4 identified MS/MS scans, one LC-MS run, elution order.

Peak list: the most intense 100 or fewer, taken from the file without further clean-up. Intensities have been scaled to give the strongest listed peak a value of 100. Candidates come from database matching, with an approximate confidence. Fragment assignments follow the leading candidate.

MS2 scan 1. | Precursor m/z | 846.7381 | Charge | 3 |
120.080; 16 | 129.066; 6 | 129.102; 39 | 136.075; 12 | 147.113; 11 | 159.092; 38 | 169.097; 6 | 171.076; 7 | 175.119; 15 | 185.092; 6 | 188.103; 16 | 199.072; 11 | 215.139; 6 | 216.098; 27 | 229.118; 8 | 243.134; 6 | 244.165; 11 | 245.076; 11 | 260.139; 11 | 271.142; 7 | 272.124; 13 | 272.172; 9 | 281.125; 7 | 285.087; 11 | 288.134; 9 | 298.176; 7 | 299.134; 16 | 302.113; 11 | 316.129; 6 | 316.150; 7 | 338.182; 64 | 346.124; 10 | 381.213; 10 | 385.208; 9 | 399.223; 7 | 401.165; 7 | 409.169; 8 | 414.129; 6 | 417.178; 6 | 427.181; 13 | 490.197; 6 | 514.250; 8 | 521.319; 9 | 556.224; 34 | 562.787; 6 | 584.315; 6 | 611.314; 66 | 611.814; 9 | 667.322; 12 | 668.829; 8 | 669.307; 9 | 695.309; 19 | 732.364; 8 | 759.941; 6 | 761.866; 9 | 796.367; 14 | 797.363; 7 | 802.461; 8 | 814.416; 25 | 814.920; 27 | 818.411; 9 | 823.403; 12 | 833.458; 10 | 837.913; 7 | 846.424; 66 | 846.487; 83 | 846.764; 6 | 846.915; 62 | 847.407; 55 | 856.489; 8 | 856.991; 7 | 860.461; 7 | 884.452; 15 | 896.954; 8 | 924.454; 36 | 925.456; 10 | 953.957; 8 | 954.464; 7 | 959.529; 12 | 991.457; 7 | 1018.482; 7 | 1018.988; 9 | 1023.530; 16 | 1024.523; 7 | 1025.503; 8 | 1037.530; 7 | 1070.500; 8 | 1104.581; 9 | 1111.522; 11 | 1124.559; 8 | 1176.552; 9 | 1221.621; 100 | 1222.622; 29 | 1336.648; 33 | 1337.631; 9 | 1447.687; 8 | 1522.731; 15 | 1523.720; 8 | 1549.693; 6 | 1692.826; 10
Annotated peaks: y_1 at 175.119, y_2 at 338.182, y_5 at 695.309, y_6 at 823.403, y_7 at 924.454, y_8 at 1037.530, y_9 at 1124.559, y_9 2+ at 562.787, y_10 at 1221.621, y_10 2+ at 611.314, y_11 at 1336.648, y_11 2+ at 668.829, y_12 at 1522.731, y_12 2+ at 761.866, y_13 2+ at 818.411, y_14 at 1692.826, y_16 2+ at 953.957, y_17 2+ at 1018.482, y_18 2+ at 1111.522, b_2 at 216.098, y_14-H2O 2+ at 837.913, b_2-NH3 at 199.072, b_3-H2O at 299.134, a_2 at 188.103, internal-PS at 185.092, internal-LT at 215.139, internal-ED at 245.076, internal-TW-CO at 260.139, internal-DVG at 272.124, internal-TW at 288.134, internal-PSL at 298.176, internal-WD at 302.113, internal-WE at 316.129, internal-DVGL at 385.208, internal-PSLT at 399.223, internal-EDVG at 401.165, internal-TWE at 417.178, Y immonium at 136.075, W immonium at 159.092, y_10 2+ isotope at 611.814, y_7 isotope at 925.456, y_16 2+ isotope at 954.464, y_17 2+ isotope at 1018.988, y_10 isotope at 1222.622
Candidate: NTTWEDVGLWDPSLTKNQDYR
Conf.: confident
Modifications: none; Formula: C112H164N30O38; Precursor error: +4.0 ppm; Matched intensity: 48%; Cleavages seen: 16 of 20; Protein match: Activity-dependent neuroprotector homeobox protein (ADNP, Q9H2P0); Taxon: Homo sapiens

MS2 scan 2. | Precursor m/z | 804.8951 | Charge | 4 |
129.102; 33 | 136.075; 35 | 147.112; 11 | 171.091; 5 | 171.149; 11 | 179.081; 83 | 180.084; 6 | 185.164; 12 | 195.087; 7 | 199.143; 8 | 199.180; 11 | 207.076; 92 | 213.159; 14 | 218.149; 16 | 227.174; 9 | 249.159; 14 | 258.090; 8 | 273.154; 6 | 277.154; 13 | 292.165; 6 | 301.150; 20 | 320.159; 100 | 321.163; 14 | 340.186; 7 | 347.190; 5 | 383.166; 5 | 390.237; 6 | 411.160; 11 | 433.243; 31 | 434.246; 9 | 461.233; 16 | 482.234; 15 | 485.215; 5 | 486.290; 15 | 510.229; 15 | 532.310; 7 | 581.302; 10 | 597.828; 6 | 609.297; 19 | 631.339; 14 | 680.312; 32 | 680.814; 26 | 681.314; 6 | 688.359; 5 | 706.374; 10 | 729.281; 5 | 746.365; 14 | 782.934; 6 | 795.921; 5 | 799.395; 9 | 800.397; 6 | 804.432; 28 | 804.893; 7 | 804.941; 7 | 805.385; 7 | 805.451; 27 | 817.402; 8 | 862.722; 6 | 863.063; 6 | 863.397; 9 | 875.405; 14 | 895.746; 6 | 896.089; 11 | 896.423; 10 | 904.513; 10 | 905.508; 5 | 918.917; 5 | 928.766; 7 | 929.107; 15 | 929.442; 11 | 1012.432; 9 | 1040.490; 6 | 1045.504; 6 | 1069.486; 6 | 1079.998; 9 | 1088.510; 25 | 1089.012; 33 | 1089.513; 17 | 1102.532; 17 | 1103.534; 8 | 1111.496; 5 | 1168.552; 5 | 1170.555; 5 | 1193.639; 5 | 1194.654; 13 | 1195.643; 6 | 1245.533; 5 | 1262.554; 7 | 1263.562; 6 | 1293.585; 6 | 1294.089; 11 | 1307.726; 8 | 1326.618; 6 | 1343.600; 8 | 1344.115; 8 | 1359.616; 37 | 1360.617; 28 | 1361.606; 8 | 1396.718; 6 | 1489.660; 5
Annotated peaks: y_1 at 147.112, y_2 at 218.149, y_3 at 347.190, y_4 at 461.233, y_6 at 631.339, y_7 at 746.365, y_8 at 875.405, y_10 at 1045.504, y_11 at 1102.532, y_12 at 1262.554, y_13 at 1359.616, y_13 2+ at 680.312, y_17 2+ at 918.917, y_20 2+ at 1088.510, y_24 2+ at 1293.585, y_24 3+ at 862.722, y_25 3+ at 895.746, y_26 3+ at 928.766, b_1 at 207.076, b_2 at 320.159, b_3 at 433.243, b_4 at 532.310, y_1-H2O at 129.102, y_12-NH3 at 1245.533, y_20-NH3 2+ at 1079.998, a_1 at 179.081, a_2 at 292.165, precursor 4+ at 804.893, internal-VV-CO at 171.149, internal-IV-CO at 185.164, internal-GH at 195.087, internal-VV at 199.143, internal-LI-CO at 199.180, internal-IV at 213.159, internal-LI at 227.174, internal-PC[Carbamidomethyl] at 258.090, internal-PLE at 340.186, internal-TDGH at 411.160, internal-PC[Carbamidomethyl]GGL at 485.215, internal-PLEGYK at 688.359, Y immonium at 136.075, a_1 isotope at 180.084, b_2 isotope at 321.163, b_3 isotope at 434.246, y_13 2+ isotope at 680.814, y_13 2+ 2nd isotope at 681.314, y_24 3+ isotope at 863.063, y_24 3+ 2nd isotope at 863.397, y_26 3+ isotope at 929.107, y_26 3+ 2nd isotope at 929.442, y_20 2+ isotope at 1089.012, y_20 2+ 2nd isotope at 1089.513, y_11 isotope at 1103.534, y_12 isotope at 1263.562, y_24 2+ isotope at 1294.089, y_13 isotope at 1360.617
Candidate: [Carbamyl]-YLIVVTDGHPLEGYKEPC[Carbamidomethyl]GGLEDAVNEAK
Conf.: confident
Modifications: carbamylation on the N-terminus and carbamidomethylation on C18; Formula: C141H218N36O48S; Precursor error: +2.1 ppm; Matched intensity: 70%; Cleavages seen: 18 of 28; Protein match: Collagen alpha-1(VI) chain (COL6A1, P12109); Taxon: Homo sapiens

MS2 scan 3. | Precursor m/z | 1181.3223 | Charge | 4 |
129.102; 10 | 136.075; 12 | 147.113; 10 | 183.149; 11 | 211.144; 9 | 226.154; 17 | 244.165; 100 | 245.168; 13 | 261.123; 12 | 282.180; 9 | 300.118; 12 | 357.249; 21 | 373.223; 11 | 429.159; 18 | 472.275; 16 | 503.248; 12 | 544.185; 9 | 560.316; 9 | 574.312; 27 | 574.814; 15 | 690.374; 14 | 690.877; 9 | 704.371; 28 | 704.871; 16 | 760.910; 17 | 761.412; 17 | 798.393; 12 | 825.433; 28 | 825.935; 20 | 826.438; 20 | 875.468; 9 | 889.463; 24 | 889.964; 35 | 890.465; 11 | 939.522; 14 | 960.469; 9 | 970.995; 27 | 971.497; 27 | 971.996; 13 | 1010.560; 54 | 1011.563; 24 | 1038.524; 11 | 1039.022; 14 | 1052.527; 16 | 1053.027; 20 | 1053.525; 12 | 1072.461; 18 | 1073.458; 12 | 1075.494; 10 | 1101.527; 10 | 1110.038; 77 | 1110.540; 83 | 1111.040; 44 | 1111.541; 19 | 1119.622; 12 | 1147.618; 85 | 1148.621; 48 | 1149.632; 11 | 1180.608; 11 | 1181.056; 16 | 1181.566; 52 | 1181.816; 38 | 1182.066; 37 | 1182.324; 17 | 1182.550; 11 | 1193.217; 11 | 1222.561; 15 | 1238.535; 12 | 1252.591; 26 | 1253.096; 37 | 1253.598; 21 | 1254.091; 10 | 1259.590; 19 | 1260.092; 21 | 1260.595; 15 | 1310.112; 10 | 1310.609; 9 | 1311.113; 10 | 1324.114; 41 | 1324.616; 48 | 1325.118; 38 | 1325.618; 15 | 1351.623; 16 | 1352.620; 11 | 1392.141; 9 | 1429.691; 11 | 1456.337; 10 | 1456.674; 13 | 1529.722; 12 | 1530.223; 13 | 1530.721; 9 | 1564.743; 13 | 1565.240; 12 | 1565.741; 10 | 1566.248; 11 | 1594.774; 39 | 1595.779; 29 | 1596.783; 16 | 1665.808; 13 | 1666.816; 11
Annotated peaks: y_1 at 147.113, y_2 at 244.165, y_3 at 357.249, y_4 at 472.275, y_8 at 960.469, y_9 at 1075.494, y_10 at 1222.561, y_13 at 1594.774, y_14 at 1665.808, y_18 2+ at 1038.524, y_22 2+ at 1252.591, y_23 2+ at 1310.112, b_8 at 939.522, b_9 at 1010.560, b_10 at 1147.618, b_10 2+ at 574.312, b_12 2+ at 704.371, b_13 2+ at 760.910, b_14 2+ at 825.433, b_15 2+ at 889.463, b_16 2+ at 970.995, b_17 2+ at 1052.527, b_18 2+ at 1110.038, b_21 2+ at 1259.590, b_22 2+ at 1324.114, b_27 2+ at 1564.743, y_1-H2O at 129.102, y_2-H2O at 226.154, b_18-NH3 2+ at 1101.527, a_10 at 1119.622, internal-PI-CO at 183.149, internal-PI at 211.144, internal-PY at 261.123, internal-PIA at 282.180, internal-DPS at 300.118, internal-PFK at 373.223, internal-PSDE at 429.159, internal-PYLE at 503.248, Y immonium at 136.075, y_2 isotope at 245.168, b_10 2+ isotope at 574.814, b_12 2+ isotope at 704.871, b_13 2+ isotope at 761.412, b_14 2+ isotope at 825.935, b_14 2+ 2nd isotope at 826.438, b_15 2+ isotope at 889.964, b_15 2+ 2nd isotope at 890.465, b_16 2+ isotope at 971.497, b_16 2+ 2nd isotope at 971.996, b_9 isotope at 1011.563, y_18 2+ isotope at 1039.022, b_17 2+ isotope at 1053.027, b_17 2+ 2nd isotope at 1053.525, b_18 2+ isotope at 1110.540, b_18 2+ 2nd isotope at 1111.040, b_18 2+ 3rd isotope at 1111.541, b_10 isotope at 1148.621, b_10 2nd isotope at 1149.632, y_22 2+ isotope at 1253.096, y_22 2+ 2nd isotope at 1253.598, y_22 2+ 3rd isotope at 1254.091, b_21 2+ isotope at 1260.092, b_21 2+ 2nd isotope at 1260.595, y_23 2+ isotope at 1310.609, y_23 2+ 2nd isotope at 1311.113, b_22 2+ isotope at 1324.616, b_22 2+ 2nd isotope at 1325.118, b_22 2+ 3rd isotope at 1325.618, b_27 2+ isotope at 1565.240, b_27 2+ 2nd isotope at 1565.741, b_27 2+ 3rd isotope at 1566.248, y_13 isotope at 1595.779, y_13 2nd isotope at 1596.783, y_14 isotope at 1666.816
Candidate: RIEVEQALAHPYLEQYYDPSDEPIAEAPFKFDMELDDLPK
Conf.: confident
Modifications: none; Formula: C215H317N49O69S; Precursor error: +1.6 ppm; Matched intensity: 81%; Cleavages seen: 21 of 39; Protein match: Mitogen-activated protein kinase 1 (MAPK1, P28482); Taxon: Homo sapiens

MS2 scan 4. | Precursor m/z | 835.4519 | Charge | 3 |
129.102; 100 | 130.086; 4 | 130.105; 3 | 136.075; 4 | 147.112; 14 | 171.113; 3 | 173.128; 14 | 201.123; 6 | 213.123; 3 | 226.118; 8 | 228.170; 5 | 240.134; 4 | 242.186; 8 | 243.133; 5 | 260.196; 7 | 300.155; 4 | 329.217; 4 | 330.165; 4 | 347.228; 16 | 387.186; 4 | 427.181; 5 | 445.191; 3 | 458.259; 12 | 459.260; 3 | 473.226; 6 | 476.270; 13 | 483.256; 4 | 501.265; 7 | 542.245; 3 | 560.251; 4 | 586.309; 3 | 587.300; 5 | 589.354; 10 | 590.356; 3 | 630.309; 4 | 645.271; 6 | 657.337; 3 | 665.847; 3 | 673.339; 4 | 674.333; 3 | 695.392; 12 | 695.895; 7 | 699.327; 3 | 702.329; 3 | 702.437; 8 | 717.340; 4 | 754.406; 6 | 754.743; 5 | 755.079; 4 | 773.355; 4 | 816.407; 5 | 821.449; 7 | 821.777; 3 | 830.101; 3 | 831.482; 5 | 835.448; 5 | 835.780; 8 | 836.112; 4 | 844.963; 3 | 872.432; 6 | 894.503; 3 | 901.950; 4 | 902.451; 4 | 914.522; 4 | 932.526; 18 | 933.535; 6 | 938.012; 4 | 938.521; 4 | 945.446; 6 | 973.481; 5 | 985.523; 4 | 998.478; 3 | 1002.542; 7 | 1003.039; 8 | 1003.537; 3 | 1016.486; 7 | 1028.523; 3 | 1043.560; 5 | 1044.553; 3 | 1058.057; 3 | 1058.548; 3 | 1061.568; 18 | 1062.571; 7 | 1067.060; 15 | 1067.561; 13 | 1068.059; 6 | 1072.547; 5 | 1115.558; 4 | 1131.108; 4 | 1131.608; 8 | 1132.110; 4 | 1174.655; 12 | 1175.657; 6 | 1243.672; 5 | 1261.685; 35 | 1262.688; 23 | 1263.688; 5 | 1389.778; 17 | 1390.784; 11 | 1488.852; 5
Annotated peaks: y_1 at 147.112, y_2 at 260.196, y_3 at 347.228, y_4 at 476.270, y_5 at 589.354, y_6 at 702.437, y_7 at 831.482, y_8 at 932.526, y_9 at 1061.568, y_10 at 1174.655, y_11 at 1261.685, y_12 at 1389.778, y_12 2+ at 695.392, y_13 at 1488.852, y_15 2+ at 844.963, y_16 2+ at 894.503, y_17 2+ at 938.012, y_18 2+ at 1002.542, y_19 2+ at 1067.060, y_20 2+ at 1131.108, y_20 3+ at 754.406, b_4 at 501.265, b_5 at 630.309, b_6 at 717.340, b_7 at 816.407, b_8 at 945.446, b_8 2+ at 473.226, b_9 at 1016.486, b_10 at 1115.558, b_12 2+ at 665.847, b_16 2+ at 901.950, y_1-H2O at 129.102, y_1-NH3 at 130.086, y_2-H2O at 242.186, y_3-H2O at 329.217, y_4-H2O at 458.259, y_8-H2O at 914.522, y_9-H2O at 1043.560, y_19-H2O 2+ at 1058.057, b_2-H2O at 226.118, b_4-H2O at 483.256, b_6-H2O at 699.327, b_9-H2O at 998.478, b_12-NH3 2+ at 657.337, precursor 3+ at 835.448, internal-AV at 171.113, internal-SL-CO at 173.128, internal-SL at 201.123, internal-VK at 228.170, internal-LE at 243.133, internal-VEA at 300.155, internal-SLE at 330.165, internal-KEE at 387.186, internal-EESV at 445.191, y_1-H2O isotope at 130.105, y_4-H2O isotope at 459.260, y_5 isotope at 590.356, y_12 2+ isotope at 695.895, y_20 3+ isotope at 754.743, y_20 3+ 2nd isotope at 755.079, precursor 3+ isotope at 835.780, precursor 3+ 2nd isotope at 836.112, b_16 2+ isotope at 902.451, y_8 isotope at 933.535, y_17 2+ isotope at 938.521, y_18 2+ isotope at 1003.039, y_18 2+ 2nd isotope at 1003.537, y_9 isotope at 1062.571, y_19 2+ isotope at 1067.561, y_19 2+ 2nd isotope at 1068.059, y_20 2+ isotope at 1131.608, y_20 2+ 2nd isotope at 1132.110, y_10 isotope at 1175.657, y_11 isotope at 1262.688, y_11 2nd isotope at 1263.688, y_12 isotope at 1390.784
Candidate: [Carbamyl]-SLKEESVEAVKSLETEILESLK
Conf.: confident
Modifications: carbamylation on the N-terminus; Formula: C108H186N26O41; Precursor error: +2.8 ppm; Matched intensity: 87%; Cleavages seen: 20 of 21; Protein match: Nestin (NES, P48681); Taxon: Homo sapiens

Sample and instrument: The sample derives from Homo sapiens. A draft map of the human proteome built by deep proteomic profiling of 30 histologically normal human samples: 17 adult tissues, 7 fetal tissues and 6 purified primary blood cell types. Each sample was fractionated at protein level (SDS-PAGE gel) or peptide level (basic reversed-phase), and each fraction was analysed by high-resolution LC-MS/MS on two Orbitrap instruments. Conditions of this sample: clinical group: histologically normal; time: fetal; material: testis; extract: basic reversed-phase peptide fractionation; method: basic reversed-phase fractionation, LTQ Orbitrap Elite; fraction: 08. The digesting enzyme was trypsin. The fragments were produced by HCD.